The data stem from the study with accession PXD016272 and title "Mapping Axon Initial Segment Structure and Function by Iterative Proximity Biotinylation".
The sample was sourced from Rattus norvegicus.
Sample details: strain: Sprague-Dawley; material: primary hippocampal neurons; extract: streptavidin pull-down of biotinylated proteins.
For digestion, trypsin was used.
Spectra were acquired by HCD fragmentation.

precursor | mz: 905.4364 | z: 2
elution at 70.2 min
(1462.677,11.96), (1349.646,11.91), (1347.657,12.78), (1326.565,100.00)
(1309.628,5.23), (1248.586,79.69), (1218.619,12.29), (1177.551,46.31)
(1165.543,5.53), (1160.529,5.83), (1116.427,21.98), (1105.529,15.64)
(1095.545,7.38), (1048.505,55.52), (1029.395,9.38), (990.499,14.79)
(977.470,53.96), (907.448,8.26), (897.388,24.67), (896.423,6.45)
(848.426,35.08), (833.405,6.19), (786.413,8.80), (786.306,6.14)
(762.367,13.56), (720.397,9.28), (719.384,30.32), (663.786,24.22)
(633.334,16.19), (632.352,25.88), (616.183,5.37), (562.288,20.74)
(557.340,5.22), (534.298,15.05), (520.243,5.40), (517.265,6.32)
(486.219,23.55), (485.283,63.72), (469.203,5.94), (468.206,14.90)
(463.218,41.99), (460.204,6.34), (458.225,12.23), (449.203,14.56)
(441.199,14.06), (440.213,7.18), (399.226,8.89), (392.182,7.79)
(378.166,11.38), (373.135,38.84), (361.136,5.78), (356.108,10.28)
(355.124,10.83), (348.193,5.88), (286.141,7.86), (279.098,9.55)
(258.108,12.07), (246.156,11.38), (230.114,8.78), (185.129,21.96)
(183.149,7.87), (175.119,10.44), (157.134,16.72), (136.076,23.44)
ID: ALYDVAEAEESFPAAAR [near certain]
Formula: C80H120N20O28; Calculated mass: 1808.8581 Da; Error: +0.1 ppm; Explained intensity: 54%; Bond coverage: 13 of 16; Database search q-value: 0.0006; Source protein: Metabotropic glutamate receptor 5 (Grm5, P31424); Organism: Rattus norvegicus; Measured neutral mass: 1808.858 Da; Order taken from the database: A1-L2, P13-A15
Ion assignments:
(1462.677,11.96) "y14", (1349.646,11.91) "unassigned", (1347.657,12.78) "y13", (1326.565,100.00) "unassigned"
(1309.628,5.23) "unassigned", (1248.586,79.69) "y12", (1218.619,12.29) "unassigned", (1177.551,46.31) "y11"
(1165.543,5.53) "unassigned", (1160.529,5.83) "unassigned", (1116.427,21.98) "unassigned", (1105.529,15.64) "unassigned"
(1095.545,7.38) "unassigned", (1048.505,55.52) "y10", (1029.395,9.38) "unassigned", (990.499,14.79) "unassigned"
(977.470,53.96) "y9", (907.448,8.26) "unassigned", (897.388,24.67) "unassigned", (896.423,6.45) "unassigned"
(848.426,35.08) "y8", (833.405,6.19) "b8", (786.413,8.80) "unassigned", (786.306,6.14) "unassigned"
(762.367,13.56) "b7", (720.397,9.28) "unassigned", (719.384,30.32) "y7", (663.786,24.22) "unassigned"
(633.334,16.19) "unassigned", (632.352,25.88) "y6", (616.183,5.37) "unassigned", (562.288,20.74) "b5"
(557.340,5.22) "unassigned", (534.298,15.05) "unassigned", (520.243,5.40) "unassigned", (517.265,6.32) "unassigned"
(486.219,23.55) "unassigned", (485.283,63.72) "y5", (469.203,5.94) "unassigned", (468.206,14.90) "unassigned"
(463.218,41.99) "b4", (460.204,6.34) "unassigned", (458.225,12.23) "unassigned", (449.203,14.56) "YDVA internal"
(441.199,14.06) "unassigned", (440.213,7.18) "unassigned", (399.226,8.89) "unassigned", (392.182,7.79) "LYD internal"
(378.166,11.38) "YDV internal", (373.135,38.84) "unassigned", (361.136,5.78) "unassigned", (356.108,10.28) "unassigned"
(355.124,10.83) "unassigned", (348.193,5.88) "b3", (286.141,7.86) "DVA internal", (279.098,9.55) "YD internal"
(258.108,12.07) "unassigned", (246.156,11.38) "y2", (230.114,8.78) "unassigned", (185.129,21.96) "b2"
(183.149,7.87) "unassigned", (175.119,10.44) "y1", (157.134,16.72) "a2", (136.076,23.44) "imm. Y"